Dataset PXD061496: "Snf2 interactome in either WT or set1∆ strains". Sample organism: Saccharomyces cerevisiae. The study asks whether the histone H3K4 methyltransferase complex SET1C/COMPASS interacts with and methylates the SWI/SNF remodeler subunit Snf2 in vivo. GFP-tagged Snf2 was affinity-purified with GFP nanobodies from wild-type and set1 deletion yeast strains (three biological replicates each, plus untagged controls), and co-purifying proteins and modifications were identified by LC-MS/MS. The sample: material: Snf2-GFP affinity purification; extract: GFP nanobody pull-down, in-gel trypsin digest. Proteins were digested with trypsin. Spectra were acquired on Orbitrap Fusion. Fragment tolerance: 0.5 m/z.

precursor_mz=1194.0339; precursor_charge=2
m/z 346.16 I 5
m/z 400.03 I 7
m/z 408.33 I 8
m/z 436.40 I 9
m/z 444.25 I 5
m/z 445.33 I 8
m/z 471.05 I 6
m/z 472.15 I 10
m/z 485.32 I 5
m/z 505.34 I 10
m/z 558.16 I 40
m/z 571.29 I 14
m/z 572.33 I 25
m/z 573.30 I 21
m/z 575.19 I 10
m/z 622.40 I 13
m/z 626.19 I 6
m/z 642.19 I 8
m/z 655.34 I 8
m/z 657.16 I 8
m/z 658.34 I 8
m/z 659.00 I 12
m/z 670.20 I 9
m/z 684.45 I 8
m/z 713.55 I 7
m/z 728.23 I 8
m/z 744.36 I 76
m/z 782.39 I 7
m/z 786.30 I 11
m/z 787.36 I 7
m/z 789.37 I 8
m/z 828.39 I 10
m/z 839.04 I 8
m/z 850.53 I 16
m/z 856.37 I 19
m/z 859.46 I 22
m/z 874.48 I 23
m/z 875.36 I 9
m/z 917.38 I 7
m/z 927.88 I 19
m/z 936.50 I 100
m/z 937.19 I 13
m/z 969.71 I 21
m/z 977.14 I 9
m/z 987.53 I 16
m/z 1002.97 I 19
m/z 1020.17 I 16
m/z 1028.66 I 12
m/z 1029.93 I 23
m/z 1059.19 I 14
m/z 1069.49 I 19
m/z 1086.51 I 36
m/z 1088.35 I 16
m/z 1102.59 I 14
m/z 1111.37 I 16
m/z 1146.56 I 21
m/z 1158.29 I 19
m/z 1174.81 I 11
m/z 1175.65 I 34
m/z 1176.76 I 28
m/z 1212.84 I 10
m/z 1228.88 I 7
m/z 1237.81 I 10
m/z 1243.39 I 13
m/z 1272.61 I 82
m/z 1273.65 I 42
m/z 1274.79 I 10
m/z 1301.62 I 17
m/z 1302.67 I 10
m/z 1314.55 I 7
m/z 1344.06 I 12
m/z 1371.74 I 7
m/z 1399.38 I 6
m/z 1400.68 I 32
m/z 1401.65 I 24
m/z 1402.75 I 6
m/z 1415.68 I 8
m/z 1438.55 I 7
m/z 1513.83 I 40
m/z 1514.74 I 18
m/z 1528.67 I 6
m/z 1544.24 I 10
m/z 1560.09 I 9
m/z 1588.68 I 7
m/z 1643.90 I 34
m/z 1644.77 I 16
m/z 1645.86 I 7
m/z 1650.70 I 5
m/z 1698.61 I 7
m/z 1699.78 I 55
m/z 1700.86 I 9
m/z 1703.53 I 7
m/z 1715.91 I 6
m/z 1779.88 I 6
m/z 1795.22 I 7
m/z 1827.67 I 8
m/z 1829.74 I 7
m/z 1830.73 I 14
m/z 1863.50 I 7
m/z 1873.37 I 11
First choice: SEAIDGN(+0.98)GEIKGENIDADNDGPR
How sure: 0.98
Monoisotopic mass: 2386.0521 Da
Error: +0.5 ppm
Backbone bonds with an ion: 11 of 22
Protein: Transcription regulatory protein SNF2 (SNF2, P22082)
Location: 1395-1417
Species: Saccharomyces cerevisiae
Order not shown by the fragments: S1-D5, G6-N7, G8-E9, G12-E13, A17-D18, D20-R23
Annotated peaks: 444.25 -> y4, 558.16 -> y5, 744.36 -> y7, 859.46 -> y8, 1086.51 -> y10, 1272.61 -> y12, 1400.68 -> y13, 1513.83 -> y14, 1699.78 -> y16, 850.53 -> y16++, 936.50 -> y18++, 874.48 -> b9, 987.53 -> b10, 1301.62 -> b13, 1415.68 -> b14, 1528.67 -> b15, 1643.90 -> b16, 1829.74 -> b18, 655.34 -> y6-H2O, 1069.49 -> y10-NH3, 670.20 -> b7-H2O, 728.23 -> b8-NH3, 856.37 -> b9-H2O, 875.36 -> b9 M+1, 1273.65 -> y12 M+1, 1302.67 -> b13 M+1, 1401.65 -> y13 M+1, 1514.74 -> y14 M+1, 1644.77 -> b16 M+1, 1700.86 -> y16 M+1